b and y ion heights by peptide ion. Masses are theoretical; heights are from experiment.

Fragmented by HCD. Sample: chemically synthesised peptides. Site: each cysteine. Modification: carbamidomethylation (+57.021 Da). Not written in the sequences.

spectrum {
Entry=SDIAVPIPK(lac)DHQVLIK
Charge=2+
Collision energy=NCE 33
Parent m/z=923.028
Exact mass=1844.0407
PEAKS
m/z: 147.113 | I: 67 <y1>; m/z: 203.066 | I: 48 <b2>; m/z: 260.197 | I: 34 <y2>; m/z: 316.150 | I: 805 <b3>; m/z: 373.281 | I: 19 <y3>
m/z: 387.187 | I: 792 <b4>; m/z: 472.349 | I: 26 <y4>; m/z: 486.256 | I: 123 <b5>; m/z: 575.335 | I: 489 <y9++>; m/z: 583.309 | I: 27 <b6>
m/z: 600.408 | I: 32 <y5>; m/z: 631.877 | I: 18 <y10++>; m/z: 680.403 | I: 64 <y11++>; m/z: 729.938 | I: 26 <y12++>; m/z: 737.467 | I: 176 <y6>
m/z: 852.494 | I: 61 <y7>; m/z: 879.512 | I: 108 <y15++>; m/z: 1052.610 | I: 27 <y8>; m/z: 1149.663 | I: 613 <y9>; m/z: 1262.747 | I: 33 <y10>
m/z: 1359.799 | I: 999 <y11>; m/z: 1458.868 | I: 33 <y12>; m/z: 1529.905 | I: 20 <y13>
}

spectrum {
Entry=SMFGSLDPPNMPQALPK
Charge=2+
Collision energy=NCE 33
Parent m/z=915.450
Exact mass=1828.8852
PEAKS
m/z: 147.113 | I: 148 <y1>; m/z: 219.080 | I: 195 <b2>; m/z: 244.166 | I: 324 <y2>; m/z: 357.250 | I: 57 <y3>; m/z: 366.148 | I: 47 <b3>
m/z: 423.170 | I: 32 <b4>; m/z: 428.287 | I: 40 <y4>; m/z: 498.271 | I: 39 <y9++>; m/z: 546.797 | I: 140 <y10++>; m/z: 653.398 | I: 283 <y6>
m/z: 784.439 | I: 42 <y7>; m/z: 898.482 | I: 72 <y8>; m/z: 995.534 | I: 150 <y9>; m/z: 1092.587 | I: 999 <y10>; m/z: 1207.614 | I: 69 <y11>
m/z: 1320.698 | I: 31 <y12>
}

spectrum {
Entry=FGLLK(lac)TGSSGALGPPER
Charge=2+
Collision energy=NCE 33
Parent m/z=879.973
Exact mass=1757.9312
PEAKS
m/z: 175.119 | I: 102 <y1>; m/z: 205.097 | I: 136 <b2>; m/z: 318.181 | I: 334 <b3>; m/z: 401.214 | I: 33 <y3>; m/z: 431.265 | I: 31 <b4>
m/z: 498.267 | I: 149 <y4>; m/z: 555.289 | I: 203 <y5>; m/z: 631.381 | I: 18 <b5>; m/z: 668.373 | I: 65 <y6>; m/z: 739.410 | I: 29 <y7>
m/z: 796.431 | I: 112 <y8>; m/z: 883.463 | I: 125 <y9>; m/z: 970.495 | I: 125 <y10>; m/z: 1027.517 | I: 581 <y11>; m/z: 1128.564 | I: 999 <y12>
m/z: 1328.680 | I: 510 <y13>; m/z: 1441.765 | I: 75 <y14>; m/z: 1584.827 | I: 14 <b16>
}

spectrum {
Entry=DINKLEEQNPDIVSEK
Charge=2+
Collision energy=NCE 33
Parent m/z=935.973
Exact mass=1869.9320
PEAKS
m/z: 147.113 | I: 516 <y1>; m/z: 229.118 | I: 754 <b2>; m/z: 276.155 | I: 290 <y2>; m/z: 343.161 | I: 445 <b3>; m/z: 363.187 | I: 975 <y3>
m/z: 462.256 | I: 994 <y4>; m/z: 575.340 | I: 707 <y5>; m/z: 584.340 | I: 608 <b5>; m/z: 713.383 | I: 337 <b6>; m/z: 764.896 | I: 295 <y13++>
m/z: 787.420 | I: 999 <y7>; m/z: 842.425 | I: 342 <b7>; m/z: 1029.521 | I: 235 <y9>; m/z: 1084.527 | I: 336 <b9>; m/z: 1158.564 | I: 456 <y10>
m/z: 1287.606 | I: 967 <y11>; m/z: 1296.607 | I: 380 <b11>; m/z: 1400.690 | I: 803 <y12>
}

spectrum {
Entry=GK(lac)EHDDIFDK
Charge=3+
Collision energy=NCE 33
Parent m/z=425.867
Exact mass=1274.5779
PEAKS
m/z: 147.113 | I: 857 <y1>; m/z: 258.145 | I: 270 <b2>; m/z: 262.140 | I: 999 <y2>; m/z: 262.627 | I: 61 <b4++>; m/z: 320.140 | I: 62 <b5++>
m/z: 377.654 | I: 91 <b6++>; m/z: 409.208 | I: 732 <y3>; m/z: 445.206 | I: 188 <y7++>; m/z: 509.727 | I: 51 <y8++>; m/z: 522.292 | I: 103 <y4>
m/z: 524.246 | I: 78 <b4>; m/z: 565.243 | I: 42 <b9++>; m/z: 609.786 | I: 48 <y9++>; m/z: 637.319 | I: 147 <y5>; m/z: 639.273 | I: 77 <b5>
m/z: 752.346 | I: 363 <y6>; m/z: 754.300 | I: 396 <b6>; m/z: 867.384 | I: 120 <b7>
}

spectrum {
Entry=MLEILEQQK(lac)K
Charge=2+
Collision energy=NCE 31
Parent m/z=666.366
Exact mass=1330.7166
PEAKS
m/z: 147.113 | I: 170 <y1>; m/z: 245.132 | I: 999 <b2>; m/z: 347.229 | I: 231 <y2>; m/z: 374.174 | I: 897 <b3>; m/z: 423.240 | I: 43 <y6++>
m/z: 475.287 | I: 139 <y3>; m/z: 479.782 | I: 11 <y7++>; m/z: 487.258 | I: 208 <b4>; m/z: 544.303 | I: 35 <y8++>; m/z: 600.343 | I: 47 <b5>
m/z: 603.346 | I: 180 <y4>; m/z: 732.389 | I: 637 <y5>; m/z: 845.473 | I: 689 <y6>; m/z: 958.557 | I: 440 <y7>; m/z: 1087.599 | I: 543 <y8>
m/z: 1185.618 | I: 5 <b9>; m/z: 1200.683 | I: 92 <y9>
}

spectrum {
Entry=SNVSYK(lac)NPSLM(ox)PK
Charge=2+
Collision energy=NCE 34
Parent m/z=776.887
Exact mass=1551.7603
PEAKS
m/z: 147.113 | I: 151 <y1>; m/z: 202.082 | I: 999 <b2>; m/z: 244.166 | I: 289 <y2>; m/z: 301.151 | I: 246 <b3>; m/z: 391.201 | I: 210 <y3>
m/z: 688.370 | I: 585 <y6>; m/z: 802.413 | I: 307 <y7>; m/z: 1002.529 | I: 209 <y8>; m/z: 1165.592 | I: 99 <y9>; m/z: 1252.624 | I: 236 <y10>
}

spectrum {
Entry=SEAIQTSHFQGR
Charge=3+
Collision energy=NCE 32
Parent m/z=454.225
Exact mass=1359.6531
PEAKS
m/z: 175.119 | I: 131 <y1>; m/z: 217.082 | I: 999 <b2>; m/z: 232.140 | I: 111 <y2>; m/z: 288.119 | I: 363 <b3>; m/z: 322.667 | I: 179 <y5++>
m/z: 360.199 | I: 144 <y3>; m/z: 366.183 | I: 134 <y6++>; m/z: 401.203 | I: 35 <b4>; m/z: 416.707 | I: 238 <y7++>; m/z: 480.736 | I: 340 <y8++>
m/z: 507.267 | I: 267 <y4>; m/z: 537.278 | I: 364 <y9++>; m/z: 572.797 | I: 665 <y10++>; m/z: 637.318 | I: 46 <y11++>; m/z: 644.326 | I: 309 <y5>
m/z: 731.358 | I: 332 <y6>; m/z: 832.406 | I: 500 <y7>; m/z: 854.400 | I: 6 <b8>; m/z: 960.465 | I: 276 <y8>
}

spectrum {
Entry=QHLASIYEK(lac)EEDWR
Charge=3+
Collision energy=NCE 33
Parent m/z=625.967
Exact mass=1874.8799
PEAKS
m/z: 175.119 | I: 342 <y1>; m/z: 266.125 | I: 92 <b2>; m/z: 361.198 | I: 999 <y2>; m/z: 379.209 | I: 109 <b3>; m/z: 450.246 | I: 97 <b4>
m/z: 467.717 | I: 49 <y6++>; m/z: 476.225 | I: 156 <y3>; m/z: 537.278 | I: 129 <b5>; m/z: 605.268 | I: 262 <y4>; m/z: 650.362 | I: 204 <b6>
m/z: 734.310 | I: 625 <y5>; m/z: 813.425 | I: 78 <b7>; m/z: 934.427 | I: 417 <y6>; m/z: 942.468 | I: 142 <b8>; m/z: 1063.469 | I: 346 <y7>
m/z: 1226.532 | I: 71 <y8>
}

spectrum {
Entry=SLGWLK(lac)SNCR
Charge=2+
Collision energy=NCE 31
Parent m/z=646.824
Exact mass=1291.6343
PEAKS
m/z: 175.119 | I: 538 <y1>; m/z: 201.123 | I: 999 <b2>; m/z: 258.145 | I: 567 <b3>; m/z: 444.224 | I: 465 <b4>; m/z: 518.256 | I: 12 <y7++>
m/z: 536.225 | I: 44 <y4>; m/z: 546.766 | I: 93 <y8++>; m/z: 557.308 | I: 228 <b5>; m/z: 757.424 | I: 15 <b6>; m/z: 844.456 | I: 20 <b7>
m/z: 849.425 | I: 11 <y6>; m/z: 958.499 | I: 32 <b8>; m/z: 1092.526 | I: 317 <y8>
}

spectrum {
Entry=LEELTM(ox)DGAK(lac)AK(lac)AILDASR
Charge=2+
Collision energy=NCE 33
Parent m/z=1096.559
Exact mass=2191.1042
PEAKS
m/z: 175.119 | I: 999 <y1>; m/z: 243.134 | I: 541 <b2>; m/z: 333.188 | I: 442 <y3>; m/z: 372.177 | I: 396 <b3>; m/z: 448.215 | I: 199 <y4>
m/z: 561.299 | I: 251 <y5>; m/z: 674.383 | I: 176 <y6>; m/z: 745.420 | I: 320 <y7>; m/z: 1016.573 | I: 199 <y9>; m/z: 1216.690 | I: 115 <y10>
m/z: 1344.748 | I: 221 <y12>
}

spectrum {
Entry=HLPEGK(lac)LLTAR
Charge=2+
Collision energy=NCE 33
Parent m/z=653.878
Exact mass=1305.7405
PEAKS
m/z: 175.119 | I: 119 <y1>; m/z: 251.150 | I: 590 <b2>; m/z: 528.806 | I: 53 <y9++>; m/z: 585.348 | I: 42 <y10++>; m/z: 830.509 | I: 66 <y7>
m/z: 959.552 | I: 37 <y8>; m/z: 1056.605 | I: 999 <y9>; m/z: 1169.689 | I: 32 <y10>
}

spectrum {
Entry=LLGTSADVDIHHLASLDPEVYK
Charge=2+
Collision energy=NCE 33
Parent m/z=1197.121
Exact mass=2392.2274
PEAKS
m/z: 147.113 | I: 110 <y1>; m/z: 227.175 | I: 189 <b2>; m/z: 310.176 | I: 287 <y2>; m/z: 409.245 | I: 96 <y3>; m/z: 635.340 | I: 999 <y5>
m/z: 636.335 | I: 129 <y11++>; m/z: 658.341 | I: 72 <b7>; m/z: 750.367 | I: 98 <y6>; m/z: 879.955 | I: 158 <b17++>; m/z: 950.483 | I: 147 <y8>
m/z: 993.002 | I: 77 <b19++>; m/z: 1021.520 | I: 118 <y9>; m/z: 1134.604 | I: 130 <y10>; m/z: 1259.638 | I: 185 <b12>; m/z: 1271.663 | I: 238 <y11>
m/z: 1372.722 | I: 105 <b13>; m/z: 1408.722 | I: 116 <y12>; m/z: 1443.759 | I: 77 <b14>; m/z: 1521.806 | I: 95 <y13>; m/z: 1758.902 | I: 351 <b17>
}